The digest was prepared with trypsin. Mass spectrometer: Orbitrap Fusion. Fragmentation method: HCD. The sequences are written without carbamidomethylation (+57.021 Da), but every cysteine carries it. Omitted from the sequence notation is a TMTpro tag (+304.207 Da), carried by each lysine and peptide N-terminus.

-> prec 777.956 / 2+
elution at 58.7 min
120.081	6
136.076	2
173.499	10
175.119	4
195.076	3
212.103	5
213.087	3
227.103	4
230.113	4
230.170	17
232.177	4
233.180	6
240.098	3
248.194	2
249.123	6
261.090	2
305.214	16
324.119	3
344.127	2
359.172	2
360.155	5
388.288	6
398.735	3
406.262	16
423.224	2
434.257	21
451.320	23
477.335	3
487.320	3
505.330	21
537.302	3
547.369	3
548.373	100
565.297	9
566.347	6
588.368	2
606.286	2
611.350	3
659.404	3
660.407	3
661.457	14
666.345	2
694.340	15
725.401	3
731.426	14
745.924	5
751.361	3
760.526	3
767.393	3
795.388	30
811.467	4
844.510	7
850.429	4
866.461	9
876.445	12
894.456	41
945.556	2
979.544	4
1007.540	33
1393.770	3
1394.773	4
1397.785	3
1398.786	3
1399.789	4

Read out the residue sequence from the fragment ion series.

The precursor appears at m/z 777.956 with charge 2+; its neutral mass is 1553.897 Da.

Series: y; read from: C-terminus; start: water plus a proton (19.018):
y1 451.320: +432.302 = K(+304.21)
y2 548.373: +97.053 = P
y3 661.457: +113.084 = L/I
y4 760.526: +99.069 = V
Difference between MH+ and the last y ion: 794.38 = residues not identified by this step

For the b series, read from the N-terminus and start from a proton (1.007):
b1 434.257: +433.250 = E with the terminal +304.21
b2 565.297: +131.040 = M
b3 694.340: +129.043 = E
b4 795.388: +101.048 = T
b5 894.456: +99.068 = V
b6 1007.540: +113.084 = L/I
Difference between MH+ less water and the last b ion: 529.35 = a gap that may be K(+304.21) + P (this step gives no order)

Match = EMETVIPK, mass (calc.) = 1553.898 Da. The mass differences alone cannot distinguish L from I.

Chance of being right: 0.99
Explained peaks: 548.373 y2, 894.456 b5, 1007.540 b6, 795.388 b4, 451.320 y1, 434.257 b1, 406.262 a1, 305.214 intact tag, 694.340 b3, 661.457 y3, 876.445 b5-18, 565.297 b2, 866.461 a5, 979.544 a6, 760.526 y4, 767.393 a4, 537.302 a2, 666.345 a3, 261.090 internal ME